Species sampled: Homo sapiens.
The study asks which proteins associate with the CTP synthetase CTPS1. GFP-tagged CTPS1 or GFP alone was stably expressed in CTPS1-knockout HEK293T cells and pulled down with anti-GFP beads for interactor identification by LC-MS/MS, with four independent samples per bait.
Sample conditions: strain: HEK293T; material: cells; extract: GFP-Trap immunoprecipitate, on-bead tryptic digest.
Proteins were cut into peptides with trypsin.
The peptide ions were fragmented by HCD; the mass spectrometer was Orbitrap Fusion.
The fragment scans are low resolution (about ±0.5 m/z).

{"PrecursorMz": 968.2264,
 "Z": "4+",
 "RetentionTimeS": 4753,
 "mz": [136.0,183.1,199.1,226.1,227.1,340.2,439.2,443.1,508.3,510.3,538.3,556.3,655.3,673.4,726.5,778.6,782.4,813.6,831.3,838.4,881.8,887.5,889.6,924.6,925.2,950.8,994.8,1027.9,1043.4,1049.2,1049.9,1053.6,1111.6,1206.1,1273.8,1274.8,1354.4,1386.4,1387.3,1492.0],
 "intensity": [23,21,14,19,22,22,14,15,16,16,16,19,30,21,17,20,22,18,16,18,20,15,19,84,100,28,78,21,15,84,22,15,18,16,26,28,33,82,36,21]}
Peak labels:
y7	782.4
y10	1111.6
y13	1354.4
y25++	1273.8
y27++	1386.4
y27+++	924.6
y29+++	994.8
y30+++	1049.2
b4	443.1
b5	556.3
b6	655.3
b7	726.5
b8	889.6
y4-NH3	508.3
b2-H2O	199.1
b5-H2O	538.3
b23-H2O++	1206.1
b19-H2O++ or y30-NH3+++	1043.4
imm. Y	136.0
Putative peptide: DTPELVAYPLPQASSSYM[Oxidation]HGGNPSGSVVMVSGLHQLK
Posterior probability: 80%
Alternative assignments: DTPELVAYPLPQASSSYMHGGNPSGSVVM[Oxidation]VSGLHQLK [10%]
The fragments leave the site open.
Protein: Heterogeneous nuclear ribonucleoprotein L-like (HNRNPLL, Q8WVV9); Measured neutral mass: 3868.876 Da